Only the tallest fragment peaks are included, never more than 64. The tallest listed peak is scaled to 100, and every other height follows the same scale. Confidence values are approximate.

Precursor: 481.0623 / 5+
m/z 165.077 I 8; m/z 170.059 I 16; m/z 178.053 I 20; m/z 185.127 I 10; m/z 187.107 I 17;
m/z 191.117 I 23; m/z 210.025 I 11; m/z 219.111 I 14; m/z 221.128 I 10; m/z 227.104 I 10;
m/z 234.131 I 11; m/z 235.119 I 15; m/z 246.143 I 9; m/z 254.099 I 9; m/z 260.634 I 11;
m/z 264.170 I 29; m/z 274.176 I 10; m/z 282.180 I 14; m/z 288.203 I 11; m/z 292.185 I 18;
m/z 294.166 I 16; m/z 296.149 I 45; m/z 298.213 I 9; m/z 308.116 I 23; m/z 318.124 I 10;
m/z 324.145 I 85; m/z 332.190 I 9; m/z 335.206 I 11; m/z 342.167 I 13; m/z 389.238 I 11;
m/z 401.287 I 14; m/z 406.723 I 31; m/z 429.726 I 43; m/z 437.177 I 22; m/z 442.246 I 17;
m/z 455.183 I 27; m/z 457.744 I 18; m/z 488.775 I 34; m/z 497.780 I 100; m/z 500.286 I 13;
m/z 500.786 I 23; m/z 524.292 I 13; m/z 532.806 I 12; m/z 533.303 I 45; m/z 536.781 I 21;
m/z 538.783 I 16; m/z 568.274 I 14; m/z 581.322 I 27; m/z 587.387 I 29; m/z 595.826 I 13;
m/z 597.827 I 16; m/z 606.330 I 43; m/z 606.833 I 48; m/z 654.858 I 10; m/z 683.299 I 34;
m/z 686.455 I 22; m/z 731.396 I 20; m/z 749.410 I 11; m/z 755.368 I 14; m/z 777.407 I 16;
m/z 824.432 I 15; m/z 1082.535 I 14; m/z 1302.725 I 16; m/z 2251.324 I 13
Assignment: HWMLDK[+8.0142]LTGVFAPR[+10.0083]PSTGPHK[+8.0142]
Conf.: secure
Mods: a heavy SILAC label on K6, a heavy SILAC label on R14 and a heavy SILAC label on K21
Calculated monoisotopic mass: 2400.2735 Da
Explained intensity: 52%
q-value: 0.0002
Residues whose order the peaks leave open: H1-W2, K6-V10, P13-R14, P15-G18, H20-K21
Fragment ions: 191.117 internal FA-CO, 219.111 internal FA, 235.119 internal PH, 264.170 internal PR[+10.0083], 274.176 y2-H2O+, 292.185 y2+, 296.149 a2+, 318.124 internal WM, 324.145 b2+, 332.190 y9+++, 335.206 internal APR[+10.0083], 389.238 y3+, 437.177 b3-H2O+, 455.183 b3+, 457.744 b7-H2O++, 488.775 y9-H2O++, 497.780 y9++, 524.292 y10-H2O++, 533.303 y10++, 536.781 b9-H2O++, 568.274 b4+, 597.827 y11-H2O++, 606.833 y11++, 683.299 b5+, 731.396 y7+

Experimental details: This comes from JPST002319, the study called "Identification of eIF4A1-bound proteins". Sample: Homo sapiens. SILAC labelling (light naive, heavy SBP-eIF4A1); streptavidin pulldown from lysates; pulldowns pooled; LC-MS/MS on Q Exactive. The digestion used trypsin. The experiment used Q Exactive as its mass spectrometer.